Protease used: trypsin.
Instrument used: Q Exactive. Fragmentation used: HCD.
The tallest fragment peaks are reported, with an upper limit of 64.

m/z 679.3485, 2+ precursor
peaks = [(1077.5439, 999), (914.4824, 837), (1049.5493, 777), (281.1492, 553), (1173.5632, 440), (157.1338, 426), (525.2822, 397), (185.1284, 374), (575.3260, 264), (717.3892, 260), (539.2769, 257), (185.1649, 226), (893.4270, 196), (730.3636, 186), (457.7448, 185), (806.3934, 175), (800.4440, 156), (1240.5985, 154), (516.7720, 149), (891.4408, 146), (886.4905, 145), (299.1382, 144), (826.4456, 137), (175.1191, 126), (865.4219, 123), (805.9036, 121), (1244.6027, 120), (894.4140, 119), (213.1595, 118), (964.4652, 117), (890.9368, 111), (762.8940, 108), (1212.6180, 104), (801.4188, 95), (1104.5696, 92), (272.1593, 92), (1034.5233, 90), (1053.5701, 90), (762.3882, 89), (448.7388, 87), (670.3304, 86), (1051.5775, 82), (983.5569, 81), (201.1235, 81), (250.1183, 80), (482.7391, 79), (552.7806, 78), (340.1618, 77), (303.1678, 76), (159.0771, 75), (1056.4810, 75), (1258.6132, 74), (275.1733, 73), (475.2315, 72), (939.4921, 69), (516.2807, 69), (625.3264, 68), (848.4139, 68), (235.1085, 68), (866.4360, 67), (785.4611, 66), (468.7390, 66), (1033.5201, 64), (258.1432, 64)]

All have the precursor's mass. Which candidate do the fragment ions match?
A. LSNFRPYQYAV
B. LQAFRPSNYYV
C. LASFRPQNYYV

C: LASFRPQNYYV. Matched b and y ions stand at 4 for A, 8 for B and 12 for C.

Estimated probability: 0.99
Fragment annotation: y2 +YV = 281.1492, y9 = 1173.5632, y10 +A = 1244.6027, b2 +LA = 185.1284, b3 +S = 272.1593, b5 +FR = 575.3260, b7 +PQ = 800.4440, b8 +N = 914.4824, b8++ = 457.7448, b9 +Y = 1077.5439, b9++ = 539.2769, b10 +Y = 1240.5985, b8-H2O++ = 448.7388, a2 = 157.1338, a8 = 886.4905, a9 = 1049.5493, a10 = 1212.6180, internal-AS = 159.0771, internal-SF = 235.1085, internal-PQN = 340.1618